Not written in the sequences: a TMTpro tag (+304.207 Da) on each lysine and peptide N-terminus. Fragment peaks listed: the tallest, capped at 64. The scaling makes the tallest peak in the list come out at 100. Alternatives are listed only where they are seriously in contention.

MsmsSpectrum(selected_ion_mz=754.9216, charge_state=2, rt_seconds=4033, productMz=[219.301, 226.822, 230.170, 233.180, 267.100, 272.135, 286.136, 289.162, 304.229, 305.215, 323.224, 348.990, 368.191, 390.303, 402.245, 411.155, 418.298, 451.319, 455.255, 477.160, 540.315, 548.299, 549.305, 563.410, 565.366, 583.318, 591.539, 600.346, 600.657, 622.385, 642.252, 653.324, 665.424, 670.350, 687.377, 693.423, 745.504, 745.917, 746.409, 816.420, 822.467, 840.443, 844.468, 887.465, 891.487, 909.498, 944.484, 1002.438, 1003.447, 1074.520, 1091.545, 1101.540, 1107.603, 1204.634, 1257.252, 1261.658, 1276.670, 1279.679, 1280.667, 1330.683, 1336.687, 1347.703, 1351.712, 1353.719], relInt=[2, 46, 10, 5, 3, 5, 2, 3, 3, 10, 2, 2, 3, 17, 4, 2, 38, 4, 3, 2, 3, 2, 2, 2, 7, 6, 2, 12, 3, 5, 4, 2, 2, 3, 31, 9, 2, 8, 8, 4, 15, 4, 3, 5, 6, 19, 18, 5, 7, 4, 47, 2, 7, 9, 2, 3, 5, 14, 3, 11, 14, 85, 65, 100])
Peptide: LFGAESPTLNR
Match confidence: more likely than not, 65%
Also possible: IFGAESPTLNR [less likely, 35%]
The I/L forms fit the peaks equally well.
Precursor neutral mass: 1507.829 Da
Fragment assignments (top candidate):
y2-NH3	272.135
y2	289.162
cleaved tag	305.215
a1	390.303
y3	402.245
b1	418.298
b2	565.366
y5-NH3	583.318
y5	600.346
b3	622.385
y6-NH3	670.350
y6	687.377
b4	693.423
parent-H2O^2	745.917
parent-NH3^2	746.409
y7	816.420
b5	822.467
y8	887.465
b6-H2O	891.487
b6	909.498
y9	944.484
y10-NH3	1074.520
y10	1091.545
b8	1107.603

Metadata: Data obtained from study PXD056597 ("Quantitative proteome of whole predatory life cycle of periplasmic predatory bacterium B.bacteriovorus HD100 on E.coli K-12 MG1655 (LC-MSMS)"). Material from Bdellovibrio bacteriovorus HD100 was analysed. Sample details: strain: HD100 and K-12 MG1655; material: cell pellet; genotype: wild type; medium: Ca/HEPES buffer. Protease for the digest: trypsin. Tandem mass spectra were obtained on Orbitrap Fusion Lumos.